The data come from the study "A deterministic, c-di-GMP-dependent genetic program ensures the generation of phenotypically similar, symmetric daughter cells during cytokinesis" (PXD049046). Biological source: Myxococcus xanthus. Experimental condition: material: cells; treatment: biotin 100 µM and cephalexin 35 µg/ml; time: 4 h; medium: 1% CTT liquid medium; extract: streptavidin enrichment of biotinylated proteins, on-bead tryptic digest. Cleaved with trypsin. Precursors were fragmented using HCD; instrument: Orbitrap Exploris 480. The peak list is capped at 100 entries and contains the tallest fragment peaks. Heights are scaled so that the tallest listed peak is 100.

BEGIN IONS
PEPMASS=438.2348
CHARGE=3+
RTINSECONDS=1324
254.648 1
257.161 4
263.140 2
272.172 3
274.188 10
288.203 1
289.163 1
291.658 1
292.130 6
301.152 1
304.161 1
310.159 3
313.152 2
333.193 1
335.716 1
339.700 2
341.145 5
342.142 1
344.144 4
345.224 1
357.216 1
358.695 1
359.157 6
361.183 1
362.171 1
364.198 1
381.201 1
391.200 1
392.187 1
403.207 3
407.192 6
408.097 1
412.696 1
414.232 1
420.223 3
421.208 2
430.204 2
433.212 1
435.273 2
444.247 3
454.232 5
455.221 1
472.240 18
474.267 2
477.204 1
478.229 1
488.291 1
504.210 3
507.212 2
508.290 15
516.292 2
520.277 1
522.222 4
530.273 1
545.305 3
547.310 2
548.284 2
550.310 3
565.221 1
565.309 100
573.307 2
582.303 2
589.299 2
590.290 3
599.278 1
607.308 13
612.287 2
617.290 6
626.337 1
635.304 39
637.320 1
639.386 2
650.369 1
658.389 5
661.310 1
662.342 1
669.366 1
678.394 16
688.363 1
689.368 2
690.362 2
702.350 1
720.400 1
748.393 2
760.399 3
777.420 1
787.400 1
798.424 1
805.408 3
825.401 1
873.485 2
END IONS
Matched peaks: 254.648 is y4(2+), 257.161 is y2-NH3, 263.140 is internal YV, 274.188 is y2, 292.130 is internal GAY, 339.700 is y6(2+), 341.145 is b3-H2O, 344.144 is internal DDL, 359.157 is b3, 391.200 is internal GAYV, 403.207 is b7(2+), 420.223 is y3-NH3, 444.247 is a4, 454.232 is b4-H2O, 472.240 is b4, 507.212 is internal DDLY, 508.290 is y4, 548.284 is y5-NH3, 565.309 is y5, 607.308 is a5, 617.290 is b5-H2O, 635.304 is b5, 678.394 is y6, 748.393 is b6, 777.420 is a7, 787.400 is b7-H2O, 805.408 is b7
Ranking:
1) KDDLYLGAYVR (near certain, 99%)
Calculated monoisotopic mass: 1311.6823 Da
Error: +0.2 ppm
Bonds covered: 6 of 10
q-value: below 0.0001
Observed mass: 1311.683 Da
Order taken from the database: K1-D3, A8-Y9, V10-R11